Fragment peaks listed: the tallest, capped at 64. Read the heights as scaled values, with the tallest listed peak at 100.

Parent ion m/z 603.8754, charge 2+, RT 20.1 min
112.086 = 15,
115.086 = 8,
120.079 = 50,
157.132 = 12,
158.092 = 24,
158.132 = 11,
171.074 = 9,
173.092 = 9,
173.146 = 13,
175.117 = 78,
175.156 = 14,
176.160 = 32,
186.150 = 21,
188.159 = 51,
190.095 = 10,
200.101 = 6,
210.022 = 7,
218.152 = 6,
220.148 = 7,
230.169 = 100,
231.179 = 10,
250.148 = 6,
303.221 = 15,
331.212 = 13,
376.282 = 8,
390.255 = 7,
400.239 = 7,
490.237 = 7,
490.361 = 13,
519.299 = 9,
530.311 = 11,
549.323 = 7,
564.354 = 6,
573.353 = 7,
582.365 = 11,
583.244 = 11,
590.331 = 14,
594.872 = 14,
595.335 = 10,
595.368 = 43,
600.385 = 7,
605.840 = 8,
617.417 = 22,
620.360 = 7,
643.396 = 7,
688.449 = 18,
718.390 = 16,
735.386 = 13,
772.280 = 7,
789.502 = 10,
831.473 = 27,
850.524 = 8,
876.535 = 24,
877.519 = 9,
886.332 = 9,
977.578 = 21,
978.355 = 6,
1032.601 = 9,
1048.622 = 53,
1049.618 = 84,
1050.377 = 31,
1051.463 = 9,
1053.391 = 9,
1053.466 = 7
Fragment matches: 376.282 y1 +K(+229.16); 617.417 y3 +QL; 688.449 y4 +A; 789.502 y5 +T; 876.535 y6 +S; 331.212 b1 +(+229.16)-T; 519.299 b3 +ST; 590.331 b4 +A; 718.390 b5 +Q; 831.473 b6 +L; 600.385 y3-NH3; 400.239 b2-H2O; 303.221 a1; 390.255 a2; 594.872 precursor-H2O²⁺; 595.368 precursor-NH3²⁺; 230.169 cleaved tag
Sequences that fit:
1. (+229.16)-TSTAQLK(+229.16), probability 0.98
Chemical formula: C47[13C]8H97N11[15N]2O16; Theoretical neutral mass: 1205.7385 Da; Bonds covered: 6 of 6; Measured neutral mass: 1205.736 Da

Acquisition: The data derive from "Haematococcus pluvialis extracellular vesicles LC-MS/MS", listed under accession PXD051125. Sample details: organism: Haematococcus pluvialis; material: extracellular vesicles from culture medium; treatment: high light (350 µmol/m2/s) and sodium acetate (45 mM) stress; extract: exosome protein extraction kit, tryptic peptides; method: TMT labelling, HPLC fractionation, LC-MS/MS. Digestion enzyme: trypsin.